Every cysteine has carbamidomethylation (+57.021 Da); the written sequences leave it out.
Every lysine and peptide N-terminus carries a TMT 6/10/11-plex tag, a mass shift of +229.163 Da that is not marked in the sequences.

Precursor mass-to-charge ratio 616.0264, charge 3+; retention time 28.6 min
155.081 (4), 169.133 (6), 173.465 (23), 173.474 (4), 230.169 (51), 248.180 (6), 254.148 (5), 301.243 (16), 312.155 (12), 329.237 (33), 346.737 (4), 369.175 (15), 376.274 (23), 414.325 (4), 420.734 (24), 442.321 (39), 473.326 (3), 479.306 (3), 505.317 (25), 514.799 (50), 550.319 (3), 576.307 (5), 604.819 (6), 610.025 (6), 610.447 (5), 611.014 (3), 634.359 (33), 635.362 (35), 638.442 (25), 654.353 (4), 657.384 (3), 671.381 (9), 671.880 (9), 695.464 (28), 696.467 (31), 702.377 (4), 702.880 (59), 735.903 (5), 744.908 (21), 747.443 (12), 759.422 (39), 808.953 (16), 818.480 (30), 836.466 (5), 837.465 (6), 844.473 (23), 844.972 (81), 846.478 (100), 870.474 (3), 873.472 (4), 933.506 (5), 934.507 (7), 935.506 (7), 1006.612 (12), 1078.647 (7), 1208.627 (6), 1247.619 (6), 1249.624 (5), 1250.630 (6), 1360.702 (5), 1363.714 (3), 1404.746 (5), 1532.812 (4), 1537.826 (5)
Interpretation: VLPVGPVDAIEEK with a sodium ion in place of a proton (+21.982 Da) (unlocalised), good, 90%
Protein: Malate dehydrogenase (CTHT_0032190, G0S4Z3)
Fragment assignments:
mz,ion
702.880,y11^2
230.169,whole tag
442.321,b2
759.422,y12^2
329.237,b1
634.359,y3
818.480,y5
695.464,b5
505.317,y2
638.442,b4
376.274,y1
301.243,a1
747.443,y4
604.819,y9^2
610.025,precursor-H2O^3
1208.627,y9
1404.746,y11
610.447,a4
254.148,int PVG
576.307,y8^2
414.325,a2
654.353,y10^2

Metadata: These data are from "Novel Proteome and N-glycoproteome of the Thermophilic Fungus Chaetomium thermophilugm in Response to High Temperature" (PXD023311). The sample analysed here came from Thermochaetoides thermophila. The sample: strain: CGMCC 3.17990; material: mycelium; medium: CCM medium; time: 3 days growth; temperature: 30, 50 and 55 °C mixed in one TMT set; fraction: 14. Digestion of the proteins employed trypsin. Instrument used: Q Exactive Plus. Fragmentation used: HCD.